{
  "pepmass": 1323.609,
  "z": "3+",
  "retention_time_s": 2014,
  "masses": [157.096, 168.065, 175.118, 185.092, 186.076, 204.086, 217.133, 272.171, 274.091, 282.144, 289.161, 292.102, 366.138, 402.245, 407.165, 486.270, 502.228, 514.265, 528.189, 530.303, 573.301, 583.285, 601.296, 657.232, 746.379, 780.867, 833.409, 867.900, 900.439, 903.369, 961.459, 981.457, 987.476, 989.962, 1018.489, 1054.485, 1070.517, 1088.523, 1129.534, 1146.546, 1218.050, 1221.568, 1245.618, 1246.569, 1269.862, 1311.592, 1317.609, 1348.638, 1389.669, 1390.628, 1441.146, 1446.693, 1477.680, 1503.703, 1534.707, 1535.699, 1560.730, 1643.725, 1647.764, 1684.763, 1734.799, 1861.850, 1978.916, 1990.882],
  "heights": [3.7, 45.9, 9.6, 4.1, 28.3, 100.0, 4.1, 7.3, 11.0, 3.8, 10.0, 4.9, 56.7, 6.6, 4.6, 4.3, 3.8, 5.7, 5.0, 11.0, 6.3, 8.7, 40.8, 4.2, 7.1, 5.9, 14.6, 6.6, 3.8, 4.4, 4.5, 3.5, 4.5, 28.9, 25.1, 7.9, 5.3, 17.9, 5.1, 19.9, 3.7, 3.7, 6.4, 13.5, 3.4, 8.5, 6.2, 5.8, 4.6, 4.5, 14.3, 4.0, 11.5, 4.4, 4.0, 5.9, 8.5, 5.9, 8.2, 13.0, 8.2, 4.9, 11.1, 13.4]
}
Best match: SPPYGVPTTSTPYEGPTEEPFSSGGGGSVQGQSSEQLNR (secure)
Mods: none; Matched intensity: 57%; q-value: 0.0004; Precursor neutral mass: 3967.805 Da; Order not fixed by the main ion series: S1-P2, Y4-G5, P7-T9, P12-Y13, P16-E18, P20-F21, G27-S28, S34-E35
Fragment assignments:
mz,ion
601.296,b6
989.962,y20^2
1018.489,y9
1146.546,y10
1088.523,b11
833.409,y7
1441.146,y28^2
1246.569,y25^2
1990.882,b19
1684.763,y33^2
1477.680,b14
1978.916,y20
530.303,y4
289.161,y2
175.118,y1
583.285,b6-H2O
1560.730,y16
1734.799,y18
1647.764,y17
1054.485,y21^2
746.379,y6
867.900,y18^2
402.245,y3
1245.618,y11
573.301,a6
1317.609,precursor-H2O^3
780.867,y16^2
1535.699,b15+i
1348.638,b13
514.265,int(PPYGV)
1070.517,b11-H2O
1861.850,b18
1389.669,y13
961.459,y8
987.476,b10
1503.703,y15
185.092,b2
1534.707,b15
1446.693,y14
900.439,b9
282.144,b3
502.228,b5
1218.050,y24^2
157.096,a2
981.457,y20-NH3^2

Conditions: Enzyme: trypsin. Peptide fragmentation: HCD.